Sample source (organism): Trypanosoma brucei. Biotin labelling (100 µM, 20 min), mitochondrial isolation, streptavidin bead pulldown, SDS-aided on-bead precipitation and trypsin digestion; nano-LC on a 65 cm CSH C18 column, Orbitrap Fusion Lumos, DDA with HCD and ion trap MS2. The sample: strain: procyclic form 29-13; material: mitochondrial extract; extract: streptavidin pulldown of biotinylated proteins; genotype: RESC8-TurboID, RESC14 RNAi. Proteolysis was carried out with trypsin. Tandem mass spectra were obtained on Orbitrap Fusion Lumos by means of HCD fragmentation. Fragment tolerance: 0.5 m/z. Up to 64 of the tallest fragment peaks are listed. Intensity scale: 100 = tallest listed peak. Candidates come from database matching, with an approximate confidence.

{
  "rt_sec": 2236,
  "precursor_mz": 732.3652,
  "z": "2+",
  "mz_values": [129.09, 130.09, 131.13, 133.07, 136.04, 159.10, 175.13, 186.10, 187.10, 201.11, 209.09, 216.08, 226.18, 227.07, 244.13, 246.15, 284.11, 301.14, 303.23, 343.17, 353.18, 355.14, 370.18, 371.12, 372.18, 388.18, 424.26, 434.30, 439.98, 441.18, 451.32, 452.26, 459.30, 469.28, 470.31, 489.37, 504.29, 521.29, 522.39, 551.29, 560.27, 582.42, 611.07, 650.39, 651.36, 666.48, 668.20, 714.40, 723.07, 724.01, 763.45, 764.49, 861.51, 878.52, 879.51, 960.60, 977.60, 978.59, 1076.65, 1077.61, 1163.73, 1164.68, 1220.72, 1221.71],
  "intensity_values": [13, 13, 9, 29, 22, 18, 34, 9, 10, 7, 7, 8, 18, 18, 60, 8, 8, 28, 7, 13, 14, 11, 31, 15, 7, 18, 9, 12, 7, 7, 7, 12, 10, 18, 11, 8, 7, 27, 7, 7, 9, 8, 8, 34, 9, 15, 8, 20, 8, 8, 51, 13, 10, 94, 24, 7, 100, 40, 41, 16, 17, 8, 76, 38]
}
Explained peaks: {"y1+ +R": 175.13, "y2+ +K": 303.23, "y3+ +M": 434.30, "y4+ +S": 521.29, "y5+ +E": 650.39, "y6+ +I": 763.45, "y7+ +D": 878.52, "y7++": 439.98, "y8+ +V": 977.60, "y8++": 489.37, "y9+ +V": 1076.65, "y10+ +S": 1163.73, "y10++": 582.42, "y11+ +G": 1220.72, "y11++": 611.07, "b2+ +DQ": 244.13, "b3+ +G": 301.14, "b4+ +S": 388.18, "y4-NH3+": 504.29, "y8-NH3+": 960.60, "b2-H2O+": 226.18, "b3-NH3+": 284.11, "b4-H2O+": 370.18, "b5-H2O+": 469.28, "a2+": 216.08, "a5+": 459.30, "y4+ iso1": 522.39, "y5+ iso1": 651.36, "y6+ iso1": 764.49, "y7+ iso1": 879.51, "y8+ iso1": 978.59, "y9+ iso1": 1077.61, "y10+ iso1": 1164.68, "y11+ iso1": 1221.71}
Peptide matches:
1. DQGSVVDIESMKR [0.99]
Modified residues: none; Calculated monoisotopic mass: 1462.7086 Da; Matched intensity: 72%; Measured neutral mass: 1462.716 Da